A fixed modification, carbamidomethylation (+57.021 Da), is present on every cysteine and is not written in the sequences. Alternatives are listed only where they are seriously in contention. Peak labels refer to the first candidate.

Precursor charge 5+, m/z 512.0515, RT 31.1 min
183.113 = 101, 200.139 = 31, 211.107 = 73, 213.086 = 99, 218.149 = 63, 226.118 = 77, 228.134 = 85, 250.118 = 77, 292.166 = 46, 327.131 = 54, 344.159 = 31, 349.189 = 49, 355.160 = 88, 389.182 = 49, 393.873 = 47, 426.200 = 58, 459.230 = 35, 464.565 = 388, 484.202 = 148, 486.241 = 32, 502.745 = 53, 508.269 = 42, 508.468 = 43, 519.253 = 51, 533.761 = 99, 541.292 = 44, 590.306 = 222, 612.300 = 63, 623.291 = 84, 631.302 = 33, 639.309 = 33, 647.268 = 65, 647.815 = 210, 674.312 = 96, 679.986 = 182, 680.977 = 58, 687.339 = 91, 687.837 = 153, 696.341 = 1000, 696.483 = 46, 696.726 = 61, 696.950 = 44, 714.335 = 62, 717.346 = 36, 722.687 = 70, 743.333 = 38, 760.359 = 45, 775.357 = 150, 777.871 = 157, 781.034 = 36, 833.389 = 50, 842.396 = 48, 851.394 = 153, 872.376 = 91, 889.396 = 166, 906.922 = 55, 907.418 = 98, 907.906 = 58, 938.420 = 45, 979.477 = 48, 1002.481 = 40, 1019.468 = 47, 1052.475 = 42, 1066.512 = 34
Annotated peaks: 218.149: y2 +AK; 349.189: y3 +M; 486.241: y4 +H; 714.335: y6 +NN; 851.394: y7 +H; 426.200: y7 2+; 979.477: y8 +K; 1066.512: y9 +S; 533.761: y9 2+; 590.306: y10 2+ +L; 393.873: y10 3+; 647.815: y11 2+ +D; 696.341: y12 2+ +P; 464.565: y12 3+; 777.871: y13 2+ +Y; 842.396: y14 2+ +E; 906.922: y15 2+ +E; 1019.468: y17 2+ +PQ; 679.986: y17 3+; 722.687: y18 3+ +K; 228.134: b2 +LN; 1002.481: b8; 639.309: y11-NH3 2+; 687.339: y12-H2O 2+; 687.837: y12-NH3 2+; 833.389: y14-H2O 2+; 211.107: b2-NH3; 623.291: b10-NH3 2+; 200.139: a2; 213.086: internal PD; 226.118: internal PQ; 292.166: internal YK; 355.160: internal PQE; 484.202: internal PQEE; 541.292: internal PDLSK; 647.268: internal PQEEY; 907.418: y15 2+ iso1
Peptide call: LNYKPQEEYPDLSKHNNHMAK
Probability correct: 99%
PTMs: none
Chemical formula: C112H170N32O35S
Monoisotopic mass: 2555.2227 Da
Precursor error: -0.6 ppm
Matched intensity: 72%
Stretches of unproven order: L1-N2, P5-Q6, A20-K21

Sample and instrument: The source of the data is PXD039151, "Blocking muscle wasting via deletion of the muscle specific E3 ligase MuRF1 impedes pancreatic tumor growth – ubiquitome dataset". Organism: Mus musculus. The peptides come from proteins digested with trypsin. Precursors were fragmented using HCD; instrument: Orbitrap Fusion Lumos.